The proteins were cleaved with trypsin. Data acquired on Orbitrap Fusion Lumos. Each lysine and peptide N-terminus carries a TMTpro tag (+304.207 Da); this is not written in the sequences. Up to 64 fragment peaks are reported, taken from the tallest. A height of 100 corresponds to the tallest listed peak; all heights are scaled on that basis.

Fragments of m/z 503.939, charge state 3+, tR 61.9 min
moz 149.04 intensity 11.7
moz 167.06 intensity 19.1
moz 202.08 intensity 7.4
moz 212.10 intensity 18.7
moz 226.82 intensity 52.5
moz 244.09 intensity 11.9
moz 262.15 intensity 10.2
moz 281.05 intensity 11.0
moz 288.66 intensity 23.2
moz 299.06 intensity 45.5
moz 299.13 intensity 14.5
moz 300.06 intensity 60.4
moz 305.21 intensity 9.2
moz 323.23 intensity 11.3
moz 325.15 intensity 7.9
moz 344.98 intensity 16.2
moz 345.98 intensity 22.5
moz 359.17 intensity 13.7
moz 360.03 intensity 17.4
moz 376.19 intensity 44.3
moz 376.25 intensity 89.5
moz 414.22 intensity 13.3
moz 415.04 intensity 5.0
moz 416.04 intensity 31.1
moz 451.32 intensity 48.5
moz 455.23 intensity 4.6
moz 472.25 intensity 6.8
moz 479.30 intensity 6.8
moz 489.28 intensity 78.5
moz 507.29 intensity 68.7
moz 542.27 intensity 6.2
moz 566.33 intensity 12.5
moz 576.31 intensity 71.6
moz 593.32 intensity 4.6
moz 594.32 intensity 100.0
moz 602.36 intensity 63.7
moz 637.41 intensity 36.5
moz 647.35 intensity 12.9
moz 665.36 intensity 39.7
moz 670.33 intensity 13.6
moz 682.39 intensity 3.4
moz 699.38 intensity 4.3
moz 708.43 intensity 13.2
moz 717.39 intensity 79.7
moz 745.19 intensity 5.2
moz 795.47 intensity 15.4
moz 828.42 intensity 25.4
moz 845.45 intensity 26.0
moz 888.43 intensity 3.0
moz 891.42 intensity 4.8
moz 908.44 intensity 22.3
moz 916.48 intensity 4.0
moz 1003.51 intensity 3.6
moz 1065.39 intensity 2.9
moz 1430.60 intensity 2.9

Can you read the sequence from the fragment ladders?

The precursor is at m/z 503.939, its charge is 3+, and its neutral mass is 1508.795 Da.

y ions read from the C-terminal end; the starting point is water plus a proton (19.018):
y2 262.15: +243.13 = a gap consistent with R + S
y3 376.19: +114.04 = N
y4 489.28: +113.09 = L/I
y5 602.36: +113.08 = L/I
y6 717.39: +115.03 = D
y7 845.45: +128.06 = Q
y8 916.48: +71.03 = A
y9 1003.51: +87.03 = S
The last y ion falls 506.29 short of MH+, which corresponds to a gap consistent with A + M, or C + V, or T + T, after taking off the terminal +304.21

With a proton (1.007) as the starting point, the b ladder from the N-terminus reads:
b1 376.25: +375.24 = A with the terminal +304.21
b2 507.29: +131.04 = M
b3 594.32: +87.03 = S
b4 665.36: +71.04 = A
b6 908.44: +243.08 = a gap consistent with D + Q, or E + N

So far the sequence reads AMSAQDLLN(243.13 Da), with masses in place of the unread parts. Any L could be I.

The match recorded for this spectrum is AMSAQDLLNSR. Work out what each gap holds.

243.13 = SR (calculated 243.133)
The whole peptide comes to 1508.794 Da, against 1508.795 measured.

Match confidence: secure
Labelled peaks: {"y2": 262.15, "y3": 376.19, "y4": 489.28, "y5": 602.36, "y6": 717.39, "y7": 845.45, "y8": 916.48, "y9": 1003.51, "b1": 376.25, "b2": 507.29, "b3": 594.32, "b4": 665.36, "b6": 908.44, "y3-NH3": 359.17, "y4-NH3": 472.25, "y6-H2O": 699.38, "y7-NH3": 828.42, "y7-H2O^2": 414.22, "b3-H2O": 576.31, "b4-H2O": 647.35, "b6-NH3": 891.42, "a2": 479.30, "a3": 566.33, "int. NS": 202.08, "int. QD": 244.09, "tag ion": 305.21}